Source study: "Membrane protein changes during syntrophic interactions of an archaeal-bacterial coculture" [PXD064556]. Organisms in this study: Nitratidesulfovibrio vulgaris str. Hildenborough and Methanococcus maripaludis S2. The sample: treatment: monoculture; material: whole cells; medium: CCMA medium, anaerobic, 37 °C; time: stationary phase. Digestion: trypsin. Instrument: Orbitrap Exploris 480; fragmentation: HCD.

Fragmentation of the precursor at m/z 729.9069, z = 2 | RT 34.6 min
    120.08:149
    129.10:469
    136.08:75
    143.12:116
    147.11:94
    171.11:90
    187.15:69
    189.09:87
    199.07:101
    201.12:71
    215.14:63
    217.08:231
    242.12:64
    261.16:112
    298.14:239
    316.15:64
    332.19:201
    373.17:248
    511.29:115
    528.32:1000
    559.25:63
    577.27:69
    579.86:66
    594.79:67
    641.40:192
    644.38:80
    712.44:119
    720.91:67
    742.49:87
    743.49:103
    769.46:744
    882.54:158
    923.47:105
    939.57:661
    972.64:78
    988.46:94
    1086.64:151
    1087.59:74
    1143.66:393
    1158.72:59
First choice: DTVGFGLGALPVANK (confidence 99%)
Modifications: none
Mass error: +7.8 ppm
Matched intensity: 83%
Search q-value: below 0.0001
Precursor neutral mass: 1457.799 Da
Residues whose order the peaks leave open: D1-T2, P11-V12
Annotated peaks: 147.11: y1, 261.16: y2, 332.19: y3, 528.32: y5, 641.40: y6, 712.44: y7, 769.46: y8, 882.54: y9, 939.57: y10, 1086.64: y11, 1143.66: y12, 217.08: b2, 316.15: b3, 373.17: b4, 577.27: b6, 129.10: y1-H2O, 511.29: y5-NH3, 199.07: b2-H2O, 298.14: b3-H2O, 189.09: a2, 143.12: int GL-CO, 171.11: int GL, 201.12: int TV, 120.08: imm. F